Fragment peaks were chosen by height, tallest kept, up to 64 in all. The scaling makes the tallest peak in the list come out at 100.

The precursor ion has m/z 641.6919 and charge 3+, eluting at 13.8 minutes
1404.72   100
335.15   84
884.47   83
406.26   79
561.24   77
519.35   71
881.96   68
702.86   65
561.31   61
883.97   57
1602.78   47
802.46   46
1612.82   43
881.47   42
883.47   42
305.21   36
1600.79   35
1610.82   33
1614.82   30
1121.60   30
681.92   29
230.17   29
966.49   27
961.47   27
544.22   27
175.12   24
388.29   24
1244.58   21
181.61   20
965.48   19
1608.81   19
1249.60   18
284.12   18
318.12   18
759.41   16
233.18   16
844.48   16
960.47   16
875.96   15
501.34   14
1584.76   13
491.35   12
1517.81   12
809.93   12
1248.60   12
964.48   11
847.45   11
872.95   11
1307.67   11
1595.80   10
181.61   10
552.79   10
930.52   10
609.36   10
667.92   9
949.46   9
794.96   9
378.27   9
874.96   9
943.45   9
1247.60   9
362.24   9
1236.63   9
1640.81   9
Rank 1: [TMTpro]-TLPADQK[TMTpro]PEC[Carbamidomethyl]R
Reliability: 99%
Next best: none found
Modified residues: a TMTpro tag on the N-terminus, a TMTpro tag on K7 and carbamidomethylation on C10; Chemical formula: C70[13C]14H141N19[15N]4O25S; Precursor mass error: -0.1 ppm; Share of listed intensity explained: 50%; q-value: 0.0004; Order not shown by the fragments: P8-E9
Annotated peaks:
- y1, 175.12
- y2, 335.15
- y4, 561.24
- y6, 1121.60
- y6²⁺, 561.31
- y7, 1236.63
- y8, 1307.67
- y9, 1404.72
- y9²⁺, 702.86
- y10, 1517.81
- y10²⁺, 759.41
- b1, 406.26
- b2, 519.35
- b5, 802.46
- b6, 930.52
- b7²⁺, 681.92
- b9²⁺, 794.96
- y2-NH3, 318.12
- y4-NH3, 544.22
- y6-NH3²⁺, 552.79
- b2-H2O, 501.34
- a1, 378.27
- a2, 491.35
- int(PAD), 284.12
- int(PADQK[TMTpro]), 844.48
- intact tag, 305.21

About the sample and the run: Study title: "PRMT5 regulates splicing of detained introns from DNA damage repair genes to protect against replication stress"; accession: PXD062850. The sample was sourced from Homo sapiens. Experimental condition: material: Merkel cell carcinoma cells. Digestion: trypsin. Run on Orbitrap Eclipse, fragmented with HCD.